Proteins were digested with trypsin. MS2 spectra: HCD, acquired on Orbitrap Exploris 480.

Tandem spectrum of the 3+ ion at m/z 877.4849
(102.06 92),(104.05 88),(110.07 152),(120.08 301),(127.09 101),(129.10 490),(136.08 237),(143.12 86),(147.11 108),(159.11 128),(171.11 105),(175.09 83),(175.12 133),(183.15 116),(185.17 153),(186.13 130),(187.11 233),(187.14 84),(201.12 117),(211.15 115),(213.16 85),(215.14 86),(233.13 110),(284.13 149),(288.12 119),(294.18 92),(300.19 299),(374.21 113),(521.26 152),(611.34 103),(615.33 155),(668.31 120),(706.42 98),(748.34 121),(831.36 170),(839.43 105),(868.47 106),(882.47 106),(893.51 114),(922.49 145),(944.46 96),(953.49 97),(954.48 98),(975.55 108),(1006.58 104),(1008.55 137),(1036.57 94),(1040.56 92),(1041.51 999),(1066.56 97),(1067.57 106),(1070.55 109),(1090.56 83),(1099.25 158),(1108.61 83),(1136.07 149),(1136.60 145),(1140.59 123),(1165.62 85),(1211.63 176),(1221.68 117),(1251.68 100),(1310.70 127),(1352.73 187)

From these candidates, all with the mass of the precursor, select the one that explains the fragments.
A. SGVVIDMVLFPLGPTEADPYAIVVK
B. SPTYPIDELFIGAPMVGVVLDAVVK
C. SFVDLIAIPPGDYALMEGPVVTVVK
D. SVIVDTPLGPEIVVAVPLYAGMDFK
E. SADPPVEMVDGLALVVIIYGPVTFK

Answer: D (SVIVDTPLGPEIVVAVPLYAGMDFK). Matched fragment ions of the b and y series: 2 for A, 1 for B, 1 for C, 15 for D and 2 for E.

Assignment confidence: 0.99
Peak annotations: Imm-E = 102.06; Imm-M = 104.05; Imm-F = 120.08; y1-H2O+ = 129.10; Imm-Y = 136.08; LG-CO internal = 143.12; y1+ = 147.11; a2+ = 159.11; LG internal = 171.11; PL-CO internal = 183.15; VI-CO internal = 185.17; b2+ = 187.11; PL internal = 211.15; VI internal = 213.16; GPE internal = 284.13; y2+ = 294.18; b3+ = 300.19; PLY internal = 374.21; y9++ = 521.26; b6+ = 615.33; y6+ = 668.31; y8+ = 944.46; y19++ = 1008.55; y9+ = 1041.51; b11+ = 1108.61; y10+ = 1140.59; y11+ = 1211.63; b12+ = 1221.68; y12+ = 1310.70